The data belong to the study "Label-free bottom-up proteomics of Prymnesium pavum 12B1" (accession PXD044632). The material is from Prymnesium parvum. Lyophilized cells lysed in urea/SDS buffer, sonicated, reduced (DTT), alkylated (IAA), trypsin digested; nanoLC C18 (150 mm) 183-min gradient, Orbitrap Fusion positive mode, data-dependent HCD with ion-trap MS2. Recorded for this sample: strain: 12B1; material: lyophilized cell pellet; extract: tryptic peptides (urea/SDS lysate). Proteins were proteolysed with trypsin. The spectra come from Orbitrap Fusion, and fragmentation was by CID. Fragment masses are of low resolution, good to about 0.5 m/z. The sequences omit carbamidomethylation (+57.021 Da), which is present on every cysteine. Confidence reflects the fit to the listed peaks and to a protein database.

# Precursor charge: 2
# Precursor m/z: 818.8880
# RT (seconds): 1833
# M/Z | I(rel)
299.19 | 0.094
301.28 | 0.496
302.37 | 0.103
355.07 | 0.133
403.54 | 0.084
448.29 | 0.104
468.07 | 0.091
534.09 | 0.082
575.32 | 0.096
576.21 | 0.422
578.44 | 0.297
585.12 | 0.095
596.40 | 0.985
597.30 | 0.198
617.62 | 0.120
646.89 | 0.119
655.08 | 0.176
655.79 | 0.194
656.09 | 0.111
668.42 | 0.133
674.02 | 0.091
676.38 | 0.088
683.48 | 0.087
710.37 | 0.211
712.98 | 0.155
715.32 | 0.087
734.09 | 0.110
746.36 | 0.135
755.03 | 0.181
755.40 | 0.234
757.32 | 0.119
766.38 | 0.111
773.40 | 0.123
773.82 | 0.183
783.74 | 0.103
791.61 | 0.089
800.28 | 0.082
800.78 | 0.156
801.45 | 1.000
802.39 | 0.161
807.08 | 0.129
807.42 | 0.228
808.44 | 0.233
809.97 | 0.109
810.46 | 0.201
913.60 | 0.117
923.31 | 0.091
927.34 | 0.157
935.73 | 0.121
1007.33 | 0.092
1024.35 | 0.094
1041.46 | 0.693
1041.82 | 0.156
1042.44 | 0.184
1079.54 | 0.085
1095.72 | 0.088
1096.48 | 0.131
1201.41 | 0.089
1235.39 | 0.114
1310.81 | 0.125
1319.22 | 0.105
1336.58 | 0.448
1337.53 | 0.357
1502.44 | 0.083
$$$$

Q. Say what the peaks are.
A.
301.28,y3 +PGK
596.40,y6 +PPT
710.37,y7 +N
807.42,y8 +P
655.79,y12^2+
927.34,b7
1041.46,b8 +N
1336.58,b11 +PPT
1024.35,b8-NH3
299.19,a2
809.97,p-H2O^2+
597.30,y6 isotope
1337.53,b11 isotope

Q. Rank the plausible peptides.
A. YYSQCKPNPPTPGK
Chance of being right: 99%

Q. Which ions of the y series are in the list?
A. y3, y6, y7, y8 and y12.

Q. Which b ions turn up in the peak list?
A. b7, b8 and b11.

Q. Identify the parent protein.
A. CBM1 domain-containing protein (AB1Y20_011155, A0AB34IL09), residues 93 to 106.

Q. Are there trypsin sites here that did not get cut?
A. Missed cleavages: none.